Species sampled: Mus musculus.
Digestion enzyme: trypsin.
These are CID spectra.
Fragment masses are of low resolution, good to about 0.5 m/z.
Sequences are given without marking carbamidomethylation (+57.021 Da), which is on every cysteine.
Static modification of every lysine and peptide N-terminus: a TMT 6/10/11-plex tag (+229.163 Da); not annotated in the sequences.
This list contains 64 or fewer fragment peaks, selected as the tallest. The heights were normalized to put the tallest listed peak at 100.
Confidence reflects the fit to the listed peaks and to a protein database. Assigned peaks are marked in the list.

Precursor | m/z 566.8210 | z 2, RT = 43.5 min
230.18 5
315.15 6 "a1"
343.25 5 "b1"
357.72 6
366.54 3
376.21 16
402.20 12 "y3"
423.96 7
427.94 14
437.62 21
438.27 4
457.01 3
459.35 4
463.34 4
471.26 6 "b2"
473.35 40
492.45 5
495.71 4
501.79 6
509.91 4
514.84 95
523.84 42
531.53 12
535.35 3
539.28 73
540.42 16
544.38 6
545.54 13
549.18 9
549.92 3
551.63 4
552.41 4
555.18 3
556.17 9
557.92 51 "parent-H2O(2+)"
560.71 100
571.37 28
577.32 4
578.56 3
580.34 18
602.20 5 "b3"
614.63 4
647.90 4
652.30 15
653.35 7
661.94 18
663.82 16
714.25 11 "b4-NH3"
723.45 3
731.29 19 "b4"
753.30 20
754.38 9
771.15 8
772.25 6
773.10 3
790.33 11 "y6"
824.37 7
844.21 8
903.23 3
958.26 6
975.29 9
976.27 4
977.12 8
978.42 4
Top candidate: IQMELNR
How sure: 99%
PTMs: only the fixed ones | Matched intensity: 14% | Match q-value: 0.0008 | Organism: Mus musculus | Order taken from the database: L5-R7